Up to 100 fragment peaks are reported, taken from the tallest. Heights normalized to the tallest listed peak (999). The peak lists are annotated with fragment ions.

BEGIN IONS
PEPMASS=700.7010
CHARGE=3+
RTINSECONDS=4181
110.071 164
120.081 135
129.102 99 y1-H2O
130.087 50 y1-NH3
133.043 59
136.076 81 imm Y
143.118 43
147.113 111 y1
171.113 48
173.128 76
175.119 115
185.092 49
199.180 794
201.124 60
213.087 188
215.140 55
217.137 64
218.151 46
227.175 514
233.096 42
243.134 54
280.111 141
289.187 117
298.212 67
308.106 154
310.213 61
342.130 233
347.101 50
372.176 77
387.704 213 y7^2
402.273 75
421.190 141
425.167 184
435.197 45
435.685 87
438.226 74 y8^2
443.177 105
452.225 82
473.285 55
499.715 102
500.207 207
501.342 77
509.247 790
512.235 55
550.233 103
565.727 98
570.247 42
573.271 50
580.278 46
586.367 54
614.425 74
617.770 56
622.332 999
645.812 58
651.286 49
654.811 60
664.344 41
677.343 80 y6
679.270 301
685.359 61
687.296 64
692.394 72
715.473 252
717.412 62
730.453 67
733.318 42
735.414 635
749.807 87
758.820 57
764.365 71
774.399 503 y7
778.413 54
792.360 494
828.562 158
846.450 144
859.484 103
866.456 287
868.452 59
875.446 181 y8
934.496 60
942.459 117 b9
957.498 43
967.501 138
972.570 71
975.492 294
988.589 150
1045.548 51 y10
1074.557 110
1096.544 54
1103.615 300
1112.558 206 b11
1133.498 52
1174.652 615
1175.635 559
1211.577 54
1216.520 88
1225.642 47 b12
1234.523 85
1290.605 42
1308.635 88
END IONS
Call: YPGLPGLEDLGITPSSVEQK, 0.90
PTMs: none
Molecular formula: C94H150N22O32
Error: +1.2 ppm
Share of listed intensity explained: 12%
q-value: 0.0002
From protein: NADH dehydrogenase [ubiquinone] 1 alpha subcomplex subunit 9, mitochondrial (ndufa9a, A0A8D3AJG4)
Position in protein: 343-362
Organism: Scophthalmus maximus
Measured neutral mass: 2099.081 Da
Likely interfering peptide: C[+57.0215]FIEEIPDETMIIGNYR (3+, m/z 700.66): 175.12 is y1; 308.11 is b2; 421.19 is b3; 452.23 is y3; 509.25 is y4; 550.23 is b4; 622.33 is y5; 679.27 is b5; 735.41 is y6; 792.36 is b6; 866.46 is y7; 967.50 is y8; 1096.54 is y9; 1211.58 is y10; 1234.52 is b10

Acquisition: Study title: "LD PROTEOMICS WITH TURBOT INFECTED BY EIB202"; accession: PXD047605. Origin (species): Scophthalmus maximus. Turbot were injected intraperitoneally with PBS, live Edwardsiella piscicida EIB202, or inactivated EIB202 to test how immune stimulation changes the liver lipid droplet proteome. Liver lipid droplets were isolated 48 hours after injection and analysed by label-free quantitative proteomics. Sample details: material: liver lipid droplets; time: 48 hours post-injection; treatment: PBS injection (control). Protease used: trypsin. Precursors were fragmented using HCD; instrument: Q Exactive HF.